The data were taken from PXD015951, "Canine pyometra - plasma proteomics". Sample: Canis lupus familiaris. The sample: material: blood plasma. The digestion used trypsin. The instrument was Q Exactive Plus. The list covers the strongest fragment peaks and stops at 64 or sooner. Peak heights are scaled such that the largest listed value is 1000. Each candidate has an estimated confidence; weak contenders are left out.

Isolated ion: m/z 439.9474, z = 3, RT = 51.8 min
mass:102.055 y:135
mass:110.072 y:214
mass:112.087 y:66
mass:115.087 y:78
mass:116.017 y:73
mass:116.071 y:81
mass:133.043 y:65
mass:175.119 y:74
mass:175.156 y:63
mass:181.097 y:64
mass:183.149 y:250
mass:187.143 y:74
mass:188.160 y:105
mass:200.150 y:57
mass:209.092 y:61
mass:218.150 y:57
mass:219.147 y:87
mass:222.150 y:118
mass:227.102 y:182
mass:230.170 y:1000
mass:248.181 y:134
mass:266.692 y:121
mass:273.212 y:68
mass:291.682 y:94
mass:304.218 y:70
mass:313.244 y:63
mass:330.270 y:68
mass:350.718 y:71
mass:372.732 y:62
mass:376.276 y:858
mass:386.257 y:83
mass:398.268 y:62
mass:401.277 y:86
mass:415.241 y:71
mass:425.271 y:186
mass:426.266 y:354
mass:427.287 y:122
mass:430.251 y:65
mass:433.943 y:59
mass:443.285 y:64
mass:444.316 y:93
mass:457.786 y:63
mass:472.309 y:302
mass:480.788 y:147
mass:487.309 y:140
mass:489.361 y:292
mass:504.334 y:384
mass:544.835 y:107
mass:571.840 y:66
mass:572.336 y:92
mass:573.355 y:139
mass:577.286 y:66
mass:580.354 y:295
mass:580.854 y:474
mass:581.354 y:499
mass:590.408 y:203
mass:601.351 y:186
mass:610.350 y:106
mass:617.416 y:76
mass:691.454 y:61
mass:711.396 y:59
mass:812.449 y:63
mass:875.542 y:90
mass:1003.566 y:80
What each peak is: 112.087 (R-17 immonium); 222.150 (b2^2); 230.170 (cleaved tag); 376.276 (y1); 415.241 (b6^2); 426.266 (b2-17); 433.943 (parent-18^3); 489.361 (y2); 590.408 (y3); 610.350 (b4-17); 691.454 (y4); 711.396 (b5-17); 812.449 (b6-17); 875.542 (y6)
Possible peptides:
1) [TMT6plex]-GRPSTTLK[TMT6plex], 99%
Backbone bonds with an ion: 5 of 7; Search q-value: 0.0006; Neutral mass: 1316.820 Da; Residues whose order the peaks leave open: G1-R2, P3-S4